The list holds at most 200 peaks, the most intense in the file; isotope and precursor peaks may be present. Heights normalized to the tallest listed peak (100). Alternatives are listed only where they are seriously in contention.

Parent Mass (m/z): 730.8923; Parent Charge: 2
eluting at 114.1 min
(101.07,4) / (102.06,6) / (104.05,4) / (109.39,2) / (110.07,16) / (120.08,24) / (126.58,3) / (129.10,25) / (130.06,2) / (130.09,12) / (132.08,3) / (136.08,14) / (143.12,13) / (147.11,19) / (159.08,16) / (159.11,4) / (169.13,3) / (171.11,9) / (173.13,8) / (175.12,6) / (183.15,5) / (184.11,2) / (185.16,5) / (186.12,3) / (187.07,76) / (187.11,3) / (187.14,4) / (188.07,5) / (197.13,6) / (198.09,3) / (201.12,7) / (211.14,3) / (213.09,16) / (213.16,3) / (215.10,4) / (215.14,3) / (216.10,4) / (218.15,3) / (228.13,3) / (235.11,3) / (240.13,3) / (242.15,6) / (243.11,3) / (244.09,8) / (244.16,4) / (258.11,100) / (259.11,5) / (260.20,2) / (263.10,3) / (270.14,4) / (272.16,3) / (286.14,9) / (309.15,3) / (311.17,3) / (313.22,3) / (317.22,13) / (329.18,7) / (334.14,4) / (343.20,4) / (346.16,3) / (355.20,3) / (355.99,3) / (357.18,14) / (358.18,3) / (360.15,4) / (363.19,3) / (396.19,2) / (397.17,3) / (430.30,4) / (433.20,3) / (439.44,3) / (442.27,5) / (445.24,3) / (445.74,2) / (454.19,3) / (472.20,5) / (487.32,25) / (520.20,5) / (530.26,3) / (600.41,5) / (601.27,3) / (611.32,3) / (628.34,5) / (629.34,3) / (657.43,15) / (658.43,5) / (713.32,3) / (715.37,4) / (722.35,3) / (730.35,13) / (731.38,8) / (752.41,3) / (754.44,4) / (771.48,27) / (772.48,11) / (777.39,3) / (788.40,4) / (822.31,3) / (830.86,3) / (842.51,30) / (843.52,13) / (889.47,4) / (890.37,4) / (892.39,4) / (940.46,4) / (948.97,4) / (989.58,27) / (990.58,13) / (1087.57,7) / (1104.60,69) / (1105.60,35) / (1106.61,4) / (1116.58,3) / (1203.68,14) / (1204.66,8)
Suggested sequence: DAAVDFANGLGLGLK
Probability correct: 0.99
Modifications: none | Calculated monoisotopic mass: 1459.7671 Da | Share of listed intensity explained: 69% | Backbone bonds with an ion: 13 of 14 | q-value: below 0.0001 | Protein match: Peptidoglycan glycosyltransferase (Penicillin-binding proteins 1A and 1B) (BATR1942_09020, A0ABN3ZBA4) | Residues: 465-479 | Observed mass: 1459.770 Da | Order not fixed by the main ion series: D1-A2
What each peak is:
mz,ion
120.08,imm F
129.10,y_1-H2O
130.09,y_1-NH3
143.12,internal AV-CO
147.11,y_1
159.08,a_2
171.11,internal AV
187.07,b_2
187.11,internal VD-CO
188.07,b_2 isotope
215.10,internal VD
228.13,internal GLG
235.11,internal DF-CO
242.15,internal AAV
243.11,internal ANG
258.11,b_3
259.11,b_3 isotope
260.20,y_2
263.10,internal DF
286.14,internal AVD
317.22,y_3
329.18,a_4
334.14,internal DFA
357.18,b_4
358.18,b_4 isotope
430.30,y_4
454.19,b_5-H2O
472.20,b_5
487.32,y_5
600.41,y_6
601.27,b_6-H2O
657.43,y_7
658.43,y_7 isotope
754.44,y_8-NH3
771.48,y_8
772.48,y_8 isotope
842.51,y_9
843.52,y_9 isotope
989.58,y_10
990.58,y_10 isotope
1087.57,y_11-NH3
1104.60,y_11
1105.60,y_11 isotope
1106.61,y_11 2nd isotope
1203.68,y_12

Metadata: The sample was obtained from Bacillus atrophaeus ATCC 9372. Sample conditions: strain: ATCC 9372; material: spores; extract: SDS-PAGE single band, trypsin digest. Proteins were cut into peptides with trypsin. Note that the instrument was Q Exactive HF.